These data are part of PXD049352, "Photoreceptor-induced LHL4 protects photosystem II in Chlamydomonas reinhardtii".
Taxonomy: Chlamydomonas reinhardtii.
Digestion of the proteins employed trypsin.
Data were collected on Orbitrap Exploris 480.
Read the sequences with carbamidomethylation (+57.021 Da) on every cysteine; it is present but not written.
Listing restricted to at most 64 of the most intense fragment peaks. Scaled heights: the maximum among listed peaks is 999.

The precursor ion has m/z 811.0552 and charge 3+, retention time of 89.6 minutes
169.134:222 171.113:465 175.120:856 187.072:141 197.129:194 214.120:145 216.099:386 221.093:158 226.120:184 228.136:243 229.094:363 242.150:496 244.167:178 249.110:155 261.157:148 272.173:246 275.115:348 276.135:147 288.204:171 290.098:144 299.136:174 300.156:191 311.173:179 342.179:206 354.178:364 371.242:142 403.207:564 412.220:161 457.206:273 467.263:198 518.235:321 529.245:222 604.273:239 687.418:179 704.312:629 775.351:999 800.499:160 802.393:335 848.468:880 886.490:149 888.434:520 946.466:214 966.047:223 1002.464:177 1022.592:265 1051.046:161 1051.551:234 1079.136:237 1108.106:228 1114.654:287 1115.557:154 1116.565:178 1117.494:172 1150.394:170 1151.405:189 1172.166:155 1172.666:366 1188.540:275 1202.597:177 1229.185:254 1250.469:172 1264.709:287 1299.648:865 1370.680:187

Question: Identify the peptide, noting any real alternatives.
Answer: NNLDFPVNM[Oxidation]APSGGLIAWDGNGR - confident, 99%

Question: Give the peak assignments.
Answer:
  775.351 y7
  1299.648 y13
  175.120 y1
  704.312 y6
  403.207 y4
  888.434 y8
  229.094 b2
  518.235 y5
  457.206 b4
  228.136 int(GGL)
  604.273 b5
  529.245 int(PVNM[Oxidation]A)
  342.179 b3
  1370.680 y14
  311.173 int(PVN)
  1116.565 y11 iso1
  1202.597 y12
  299.136 int(PSGG)
  412.220 int(PSGGL)
  1115.557 y11

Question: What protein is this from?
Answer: Ferroxidase-like protein (FOX1, Q8LL91), residues 184 to 206.